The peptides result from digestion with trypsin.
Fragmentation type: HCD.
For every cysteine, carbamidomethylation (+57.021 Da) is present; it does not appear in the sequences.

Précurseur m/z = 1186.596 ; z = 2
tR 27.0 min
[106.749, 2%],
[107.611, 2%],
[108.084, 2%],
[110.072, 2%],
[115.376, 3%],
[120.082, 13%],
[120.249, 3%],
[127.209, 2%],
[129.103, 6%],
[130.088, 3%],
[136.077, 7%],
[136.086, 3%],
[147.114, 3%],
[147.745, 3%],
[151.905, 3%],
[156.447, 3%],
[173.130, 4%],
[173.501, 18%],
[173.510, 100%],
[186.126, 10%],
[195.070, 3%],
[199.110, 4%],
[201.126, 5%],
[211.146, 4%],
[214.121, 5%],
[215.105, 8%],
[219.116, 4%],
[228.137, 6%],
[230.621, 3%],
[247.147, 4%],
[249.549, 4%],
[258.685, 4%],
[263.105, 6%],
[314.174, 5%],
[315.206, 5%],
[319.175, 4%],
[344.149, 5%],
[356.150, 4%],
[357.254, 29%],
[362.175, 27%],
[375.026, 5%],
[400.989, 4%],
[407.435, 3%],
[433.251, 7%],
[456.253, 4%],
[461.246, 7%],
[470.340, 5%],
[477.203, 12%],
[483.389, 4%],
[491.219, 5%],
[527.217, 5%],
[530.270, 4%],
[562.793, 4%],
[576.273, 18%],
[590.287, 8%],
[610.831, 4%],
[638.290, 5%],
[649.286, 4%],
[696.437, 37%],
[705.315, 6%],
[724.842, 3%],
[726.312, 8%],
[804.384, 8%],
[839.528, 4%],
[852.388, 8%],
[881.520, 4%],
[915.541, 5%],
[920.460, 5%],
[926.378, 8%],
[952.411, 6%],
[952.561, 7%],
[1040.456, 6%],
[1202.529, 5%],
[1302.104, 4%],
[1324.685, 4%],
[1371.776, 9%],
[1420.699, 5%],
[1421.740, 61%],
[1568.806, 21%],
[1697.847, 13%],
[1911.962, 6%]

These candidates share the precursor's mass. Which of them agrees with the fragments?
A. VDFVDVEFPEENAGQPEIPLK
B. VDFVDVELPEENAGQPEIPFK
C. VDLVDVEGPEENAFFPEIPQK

A, peptide VDFVDVEFPEENAGQPEIPLK. Tally of matched b and y ions: 16 for A, 9 for B and 2 for C.

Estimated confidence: 99%
Marked peaks: {"immonium F": 120.08, "y1-H2O": 129.10, "y1-NH3": 130.09, "y1": 147.11, "int(IP)": 211.15, "b2": 215.11, "int(FV)": 247.15, "int(DF)": 263.11, "int(VDV)": 314.17, "int(DVE)": 344.15, "int(PEE)": 356.15, "y3": 357.25, "b3": 362.18, "a4": 433.25, "b4": 461.25, "y4": 470.34, "int(DFVD)": 477.20, "int(DVEF)": 491.22, "b5": 576.27, "y6": 696.44, "b7": 804.38, "y8": 881.52, "y9": 952.56, "y12": 1324.69, "y13": 1421.74, "y14": 1568.81, "y15": 1697.85, "y17": 1911.96}